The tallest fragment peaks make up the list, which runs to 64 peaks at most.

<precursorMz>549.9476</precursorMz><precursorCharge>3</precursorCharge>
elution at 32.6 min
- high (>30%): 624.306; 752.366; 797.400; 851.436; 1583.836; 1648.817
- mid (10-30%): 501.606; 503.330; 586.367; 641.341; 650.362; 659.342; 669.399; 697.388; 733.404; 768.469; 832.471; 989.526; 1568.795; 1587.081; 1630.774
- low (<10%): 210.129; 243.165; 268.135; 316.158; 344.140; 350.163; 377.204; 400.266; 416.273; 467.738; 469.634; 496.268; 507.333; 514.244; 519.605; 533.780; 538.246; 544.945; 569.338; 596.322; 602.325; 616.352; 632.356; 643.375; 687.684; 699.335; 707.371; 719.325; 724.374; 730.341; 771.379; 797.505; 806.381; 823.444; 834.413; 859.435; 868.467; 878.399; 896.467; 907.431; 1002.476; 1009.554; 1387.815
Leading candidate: (pyro)-QRVQEQVM(ox)M(ox)TVKR (prob. 0.90)
Modifications: cyclisation to pyroglutamate on the N-terminus, oxidation on M8 and oxidation on M9 | Formula: C67H118N22O22S2 | Mass error: -1.4 ppm | Matched intensity: 40% | Bond coverage: 5 of 12 | Measured neutral mass: 1646.821 Da
Explained peaks: [(243.165, "y4-H2O²⁺"), (503.330, "y4"), (586.367, "y5-CH4SO"), (624.306, "b5"), (632.356, "y5-H2O"), (650.362, "y5"), (724.374, "a6"), (733.404, "y6-CH4SO"), (752.366, "b6"), (797.400, "y6"), (823.444, "a7"), (832.471, "y7-CH4SO"), (834.413, "b7-NH3"), (851.436, "b7"), (896.467, "y7")]

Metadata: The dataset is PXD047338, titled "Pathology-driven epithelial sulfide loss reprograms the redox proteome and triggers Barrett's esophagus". Origin (species): Homo sapiens. The sample: material: esophageal biopsy. Digested with trypsin. These spectra were measured on timsTOF Pro 2.